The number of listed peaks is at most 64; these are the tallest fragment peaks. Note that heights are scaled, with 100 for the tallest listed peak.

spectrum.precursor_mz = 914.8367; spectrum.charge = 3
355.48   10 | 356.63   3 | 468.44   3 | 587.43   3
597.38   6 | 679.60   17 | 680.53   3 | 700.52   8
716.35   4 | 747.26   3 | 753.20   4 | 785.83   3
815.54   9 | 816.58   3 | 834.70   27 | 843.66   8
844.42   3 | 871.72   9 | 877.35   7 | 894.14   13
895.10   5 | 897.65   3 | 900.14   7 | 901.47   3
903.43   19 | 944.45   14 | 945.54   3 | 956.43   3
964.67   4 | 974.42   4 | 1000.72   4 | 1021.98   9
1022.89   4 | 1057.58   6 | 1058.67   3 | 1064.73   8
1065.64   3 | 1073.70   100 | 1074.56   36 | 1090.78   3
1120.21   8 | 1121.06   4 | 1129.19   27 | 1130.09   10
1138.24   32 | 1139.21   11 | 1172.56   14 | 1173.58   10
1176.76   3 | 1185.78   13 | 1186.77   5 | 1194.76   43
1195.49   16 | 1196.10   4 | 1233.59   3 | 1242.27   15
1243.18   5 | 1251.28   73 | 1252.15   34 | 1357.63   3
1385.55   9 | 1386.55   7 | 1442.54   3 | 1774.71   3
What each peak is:
y18^2 1073.70
y21^2 1251.28
y20^2 1194.76
y19^2 1138.24
b19^2 or y19-H2O^2 1129.19
y21^3 or b14-H2O^2 834.70
y12^2 679.60
b21^2 or y21-H2O^2 1242.27
y8 944.45
y10 1172.56
b20^2 or y20-H2O^2 1185.78
y15^2 894.14
y10 13C 1173.58
b11 1385.55
b17^2 1021.98
y7 815.54
y18-H2O^2 1064.73
b14^2 843.66
y6 700.52
b15^2 900.14
b11 13C 1386.55
y9 1057.58
b5 597.38
b16^2 964.67
y7 13C 816.58
y9 13C 1058.67
b13^2 785.83
b8 956.43
y8 13C 945.54
y12 1357.63
b12 1442.54
y5 587.43
Peptide matches:
1) LQLLEPFDKWDGKDLEDLTILIK, 0.99
Molecular formula: C128H204N28O38
Calculated monoisotopic mass: 2741.4891 Da
Share of listed intensity explained: 68%
Measured neutral mass: 2741.488 Da
Order not fixed by the main ion series: L1-Q2, P6-D8, K9-D11, T19-K23

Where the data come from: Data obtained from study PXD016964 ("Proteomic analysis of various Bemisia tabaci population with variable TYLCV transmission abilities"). The sample was sourced from Bemisia tabaci. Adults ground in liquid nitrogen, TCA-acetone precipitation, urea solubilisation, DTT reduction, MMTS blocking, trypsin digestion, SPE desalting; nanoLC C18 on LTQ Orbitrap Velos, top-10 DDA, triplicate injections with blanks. Sample conditions: material: whole adult insects; medium: cotton seedlings. The digesting enzyme was trypsin. Instrument for these spectra: LTQ Orbitrap Velos. The fragment scans are low resolution (about ±0.5 m/z).